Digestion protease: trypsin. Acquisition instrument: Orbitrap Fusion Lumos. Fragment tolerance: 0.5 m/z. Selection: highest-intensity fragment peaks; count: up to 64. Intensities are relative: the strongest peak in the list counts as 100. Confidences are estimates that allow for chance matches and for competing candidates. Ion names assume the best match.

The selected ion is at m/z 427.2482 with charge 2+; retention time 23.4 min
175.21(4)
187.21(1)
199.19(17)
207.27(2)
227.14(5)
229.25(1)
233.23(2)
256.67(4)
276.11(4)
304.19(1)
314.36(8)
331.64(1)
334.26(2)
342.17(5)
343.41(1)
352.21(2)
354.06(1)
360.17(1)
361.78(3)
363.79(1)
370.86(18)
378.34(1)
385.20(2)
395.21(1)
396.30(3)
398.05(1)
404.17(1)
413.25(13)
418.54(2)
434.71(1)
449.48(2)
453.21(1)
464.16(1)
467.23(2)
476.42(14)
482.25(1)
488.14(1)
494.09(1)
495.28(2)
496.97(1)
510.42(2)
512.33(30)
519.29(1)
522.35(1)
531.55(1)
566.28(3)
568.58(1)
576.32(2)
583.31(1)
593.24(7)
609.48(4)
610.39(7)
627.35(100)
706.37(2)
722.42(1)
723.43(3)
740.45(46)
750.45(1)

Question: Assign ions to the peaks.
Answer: 175.21 (y1+) | 276.11 (y2+) | 413.25 (y3+) | 512.33 (y4+) | 256.67 (y4++) | 627.35 (y5+) | 740.45 (y6+) | 370.86 (y6++) | 227.14 (b2+) | 342.17 (b3+) | 396.30 (y3-NH3+) | 495.28 (y4-NH3+) | 610.39 (y5-NH3+) | 723.43 (y6-NH3+) | 199.19 (a2+)

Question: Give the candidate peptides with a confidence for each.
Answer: ILDVHTR - 99%

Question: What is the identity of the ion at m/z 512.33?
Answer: The m/z 512.33 peak is y4+, meaning the last 4 residues (VHTR), charge 1+.

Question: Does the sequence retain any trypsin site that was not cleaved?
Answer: Zero missed sites.